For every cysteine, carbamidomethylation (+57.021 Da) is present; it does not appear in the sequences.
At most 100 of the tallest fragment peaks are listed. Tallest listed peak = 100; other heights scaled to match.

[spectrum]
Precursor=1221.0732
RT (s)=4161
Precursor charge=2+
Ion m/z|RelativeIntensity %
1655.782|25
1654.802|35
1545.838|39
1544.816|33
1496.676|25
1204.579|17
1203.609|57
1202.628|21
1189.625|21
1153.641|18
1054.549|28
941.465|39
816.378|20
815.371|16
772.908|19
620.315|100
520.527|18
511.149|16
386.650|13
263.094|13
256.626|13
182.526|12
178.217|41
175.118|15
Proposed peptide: LKQQECPECDVLSLGTYSASR
Confidence: 0.90
PTMs: only the fixed ones | Chemical formula: C101H165N29O37S2 | Explained intensity: 12% | Cleavages seen: 3 of 20 | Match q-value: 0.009 | From protein: Alpha-1,6-mannosyl-glycoprotein 2-beta-N-acetylglucosaminyltransferase (MGAT2, Q10469) | Position in protein: 278-298 | Order taken from the database: L1-V11, S13-S20
Peak assignments: y9 at 941.465; y10 at 1054.549; y1 at 175.118

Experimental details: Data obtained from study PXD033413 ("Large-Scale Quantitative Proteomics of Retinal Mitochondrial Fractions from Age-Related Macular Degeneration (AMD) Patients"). Sample origin: Homo sapiens. The digestion used trypsin. Source instrument: Orbitrap Fusion Lumos.